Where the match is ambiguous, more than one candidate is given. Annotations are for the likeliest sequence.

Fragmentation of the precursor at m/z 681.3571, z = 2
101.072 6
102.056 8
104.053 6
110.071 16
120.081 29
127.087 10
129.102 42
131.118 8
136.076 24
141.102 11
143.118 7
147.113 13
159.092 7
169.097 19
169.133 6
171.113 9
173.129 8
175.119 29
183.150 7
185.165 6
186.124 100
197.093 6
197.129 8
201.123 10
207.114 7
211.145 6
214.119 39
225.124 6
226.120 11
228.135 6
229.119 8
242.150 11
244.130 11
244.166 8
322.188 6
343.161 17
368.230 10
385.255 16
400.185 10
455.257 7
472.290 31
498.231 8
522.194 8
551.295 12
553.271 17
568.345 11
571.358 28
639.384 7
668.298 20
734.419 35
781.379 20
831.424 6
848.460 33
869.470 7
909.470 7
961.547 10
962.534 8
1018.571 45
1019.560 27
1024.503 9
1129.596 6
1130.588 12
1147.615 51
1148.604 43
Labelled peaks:
175.119,y1 +R
385.255,y3 +PI
472.290,y4 +S
571.358,y5 +V
734.419,y6 +Y
848.460,y7 +N
961.547,y8 +L
1018.571,y9 +G
1147.615,y10 +E
214.119,b2 +NV
343.161,b3 +E
400.185,b4 +G
368.230,y3-NH3
455.257,y4-NH3
1129.596,y10-H2O
1130.588,y10-NH3
197.093,b2-NH3
186.124,a2
143.118,internal-GL-CO
171.113,internal-GL
183.150,internal-PI-CO
201.123,internal-VE-CO
211.145,internal-PI
228.135,internal-LN
229.119,internal-VE
102.056,immonium E
136.076,immonium Y
Leading candidate: NVEGLNYVSPIR at M+1
Posterior probability: 80%
Could also be: NVEGLN(deam)YVSPIR (5%)
The extra dalton could be deamidation or an isotope peak.
Measured neutral mass: 1360.700 Da (M+1 peak)

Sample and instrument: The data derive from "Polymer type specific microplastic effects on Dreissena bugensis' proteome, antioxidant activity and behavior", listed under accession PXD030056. The sample under study is from Dreissena rostriformis bugensis. Sample conditions: material: digestive gland. Protein cleavage by trypsin. Tandem mass spectra were obtained on Q Exactive HF-X.